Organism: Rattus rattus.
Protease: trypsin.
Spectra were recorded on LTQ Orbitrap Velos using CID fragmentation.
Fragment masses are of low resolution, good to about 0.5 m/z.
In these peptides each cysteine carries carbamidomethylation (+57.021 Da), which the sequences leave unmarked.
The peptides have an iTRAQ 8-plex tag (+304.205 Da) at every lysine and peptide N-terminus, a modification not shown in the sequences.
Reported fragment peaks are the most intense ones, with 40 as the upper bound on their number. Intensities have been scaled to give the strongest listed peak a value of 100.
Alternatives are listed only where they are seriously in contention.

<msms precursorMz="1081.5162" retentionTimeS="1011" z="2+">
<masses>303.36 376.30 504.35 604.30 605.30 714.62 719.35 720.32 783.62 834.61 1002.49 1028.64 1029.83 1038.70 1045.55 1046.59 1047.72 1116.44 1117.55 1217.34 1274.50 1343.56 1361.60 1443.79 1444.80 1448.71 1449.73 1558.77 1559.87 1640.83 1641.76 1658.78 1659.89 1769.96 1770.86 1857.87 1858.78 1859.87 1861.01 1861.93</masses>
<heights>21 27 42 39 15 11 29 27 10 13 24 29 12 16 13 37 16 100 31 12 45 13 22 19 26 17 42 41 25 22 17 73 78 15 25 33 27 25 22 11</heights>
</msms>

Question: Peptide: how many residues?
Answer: It contains 19 residues.

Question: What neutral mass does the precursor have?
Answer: 2161.018 Da, found by subtracting 1.00728 from the m/z and multiplying the difference by 2.

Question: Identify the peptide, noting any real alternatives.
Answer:
  AQPLSSGTPGQDDGEDAGR (prob. 99%)

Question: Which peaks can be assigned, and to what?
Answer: 1116.44 [y(11)] | 1659.89 [y(17) iso1] | 1658.78 [y(17)] | 1274.50 [y(13)] | 504.35 [b(2)] | 1558.77 [b(13)] | 604.30 [y(6)] | 1046.59 [b(8)] | 1117.55 [y(11) iso1] | 719.35 [y(7)] | 1028.64 [b(8)-H2O] | 376.30 [b(1)] | 1559.87 [b(13) iso1] | 1002.49 [y(10)-NH3] | 1361.60 [y(14)] | 1640.83 [y(17)-H2O] | 303.36 [y(3)] | 1443.79 [b(12)] | 1448.71 [y(15)] | 1047.72 [b(8) iso1] | 605.30 [y(6) iso1] | 1343.56 [y(14)-H2O] | 1217.34 [y(12)] | 1029.83 [b(8)-H2O iso1] | 714.62 [b(4)] | 783.62 [b(5)-H2O]

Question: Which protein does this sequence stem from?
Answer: Homeobox protein cut-like 1 (Cux1, P53565, Rattus norvegicus), residues 1368 to 1386; number of other genes with the same peptide: 1.